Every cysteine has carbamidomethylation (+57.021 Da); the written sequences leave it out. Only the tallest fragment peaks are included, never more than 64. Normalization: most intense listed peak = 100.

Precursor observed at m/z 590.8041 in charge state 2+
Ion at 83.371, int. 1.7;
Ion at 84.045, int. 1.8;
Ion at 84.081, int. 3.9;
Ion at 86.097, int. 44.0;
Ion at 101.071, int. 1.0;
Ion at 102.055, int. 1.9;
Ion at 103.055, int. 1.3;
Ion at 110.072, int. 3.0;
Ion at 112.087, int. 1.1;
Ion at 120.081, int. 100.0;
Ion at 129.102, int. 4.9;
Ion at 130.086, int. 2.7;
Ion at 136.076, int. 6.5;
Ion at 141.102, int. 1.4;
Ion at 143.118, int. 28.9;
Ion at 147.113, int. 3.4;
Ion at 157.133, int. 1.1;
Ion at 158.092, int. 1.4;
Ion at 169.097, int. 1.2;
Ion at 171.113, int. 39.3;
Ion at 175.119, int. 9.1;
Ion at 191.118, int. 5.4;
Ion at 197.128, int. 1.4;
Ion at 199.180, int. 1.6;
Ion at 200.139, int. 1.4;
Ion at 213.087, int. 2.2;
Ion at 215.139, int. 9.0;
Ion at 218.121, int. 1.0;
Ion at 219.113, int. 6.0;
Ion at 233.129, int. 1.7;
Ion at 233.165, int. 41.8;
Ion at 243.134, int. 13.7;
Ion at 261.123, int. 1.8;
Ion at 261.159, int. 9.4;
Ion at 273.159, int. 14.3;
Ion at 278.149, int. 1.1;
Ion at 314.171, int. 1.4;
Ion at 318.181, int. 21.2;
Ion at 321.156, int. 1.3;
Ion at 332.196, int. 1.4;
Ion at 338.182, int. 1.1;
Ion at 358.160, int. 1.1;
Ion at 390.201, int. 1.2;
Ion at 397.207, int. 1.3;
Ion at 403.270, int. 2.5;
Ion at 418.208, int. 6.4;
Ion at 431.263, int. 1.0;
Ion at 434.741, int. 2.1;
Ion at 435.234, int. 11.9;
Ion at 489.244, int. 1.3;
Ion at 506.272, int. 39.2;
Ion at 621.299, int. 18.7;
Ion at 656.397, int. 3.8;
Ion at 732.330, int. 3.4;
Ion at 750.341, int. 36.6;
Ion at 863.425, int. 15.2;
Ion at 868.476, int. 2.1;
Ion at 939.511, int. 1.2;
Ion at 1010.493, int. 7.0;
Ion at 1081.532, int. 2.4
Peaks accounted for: 175.119 y1 +R, 338.182 y2 +Y, 435.234 y3 +P, 506.272 y4 +A, 621.299 y5 +D, 750.341 y6 +E, 863.425 y7 +I, 1010.493 y8 +F, 1081.532 y9 +A, 171.113 b2 +VA, 318.181 b3 +F, 431.263 b4 +I, 158.092 y1-NH3, 321.156 y2-NH3, 418.208 y3-NH3, 489.244 y4-NH3, 732.330 y6-H2O, 143.118 a2, 403.270 a4, 141.102 internal AP-CO, 169.097 internal AP, 191.118 internal AF-CO, 219.113 internal AF, 233.129 internal PY-CO, 233.165 internal FI-CO, 261.123 internal PY, 261.159 internal FI, 332.196 internal AFI, 358.160 internal IED, 390.201 internal FIE, 84.045 Imm-E-H2O, 86.097 Imm-L/I, 102.055 Imm-E, 112.087 Imm-R-NH3, 120.081 Imm-F, 136.076 Imm-Y
Proposed peptide: VAFIEDAPYR, high
PTMs: none | Theoretical neutral mass: 1179.5924 Da | Explained intensity: 86% | Bond coverage: 9 of 9 | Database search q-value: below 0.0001 | Protein: Aminotransferase (VSAL_II0078, B6EQ64) | Residues: 189-198 | Protein's organism: Aliivibrio salmonicida | Observed mass: 1179.594 Da
Probably co-isolated: IEAPDPVEAIK, charge 2, m/z 591.32; its peaks: 147.113 y1, 243.134 b2, 314.171 b3, 656.397 y6, 868.476 y8, 939.511 y9

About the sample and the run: Source species: Aliivibrio salmonicida LFI1238. Conditions of this sample: strain: LFI1238; medium: minimal medium with 1% beta-chitin as sole carbon source; time: mid-exponential phase. The sample was digested using trypsin. The measurements used Q Exactive as the mass spectrometer and HCD for fragmentation.